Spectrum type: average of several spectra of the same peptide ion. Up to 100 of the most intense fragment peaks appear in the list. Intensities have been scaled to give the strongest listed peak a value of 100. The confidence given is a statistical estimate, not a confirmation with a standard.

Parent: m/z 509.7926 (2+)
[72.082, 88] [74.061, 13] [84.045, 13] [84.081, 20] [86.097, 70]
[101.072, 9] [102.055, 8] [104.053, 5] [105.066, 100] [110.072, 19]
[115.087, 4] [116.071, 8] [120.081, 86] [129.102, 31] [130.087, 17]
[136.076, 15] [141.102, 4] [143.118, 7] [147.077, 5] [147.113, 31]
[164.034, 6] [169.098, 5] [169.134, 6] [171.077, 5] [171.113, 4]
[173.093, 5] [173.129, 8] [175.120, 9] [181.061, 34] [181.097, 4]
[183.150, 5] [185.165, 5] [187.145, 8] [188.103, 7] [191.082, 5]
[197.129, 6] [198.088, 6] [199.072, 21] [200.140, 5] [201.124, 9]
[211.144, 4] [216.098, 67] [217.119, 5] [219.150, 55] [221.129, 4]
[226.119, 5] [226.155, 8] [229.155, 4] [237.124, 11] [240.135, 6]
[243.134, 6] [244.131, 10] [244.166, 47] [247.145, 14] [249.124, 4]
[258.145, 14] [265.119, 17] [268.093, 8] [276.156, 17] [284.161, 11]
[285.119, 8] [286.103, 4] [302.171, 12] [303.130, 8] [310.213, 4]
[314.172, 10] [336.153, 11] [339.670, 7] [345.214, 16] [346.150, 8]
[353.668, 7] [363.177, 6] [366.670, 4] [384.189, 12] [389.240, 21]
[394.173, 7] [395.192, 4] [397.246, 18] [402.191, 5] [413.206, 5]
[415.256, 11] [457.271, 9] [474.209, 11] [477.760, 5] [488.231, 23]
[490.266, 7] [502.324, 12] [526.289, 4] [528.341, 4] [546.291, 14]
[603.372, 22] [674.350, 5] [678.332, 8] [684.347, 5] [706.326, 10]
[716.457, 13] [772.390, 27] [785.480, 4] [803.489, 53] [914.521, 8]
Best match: SQSLTLLEK (very strong)
PTMs: none; Formula: C44H79N11O16; Calculated mass: 1017.5706 Da; Bond coverage: 7 of 8; Residues the ladder does not order: S1-Q2
Peak labels:
147.113	y1
276.156	y2
389.240	y3
502.324	y4
603.372	y5
716.457	y6
803.489	y7
216.098	b2
303.130	b3
129.102	y1-H2O
130.087	y1-NH3
258.145	y2-H2O
785.480	y7-H2O
914.521	y8-NH3
457.271	y8-H2O++
198.088	b2-H2O
199.072	b2-NH3
285.119	b3-H2O
286.103	b3-NH3
188.103	a2
284.161	SLT-H2O internal
302.171	SLT internal
415.256	SLTL internal
74.061	imm T
84.045	imm E-H2O
84.081	imm K-NH3
86.097	imm L/I
101.072	imm Q
102.055	imm E

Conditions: Species sampled: Escherichia coli. MS/MS fragmentation: HCD.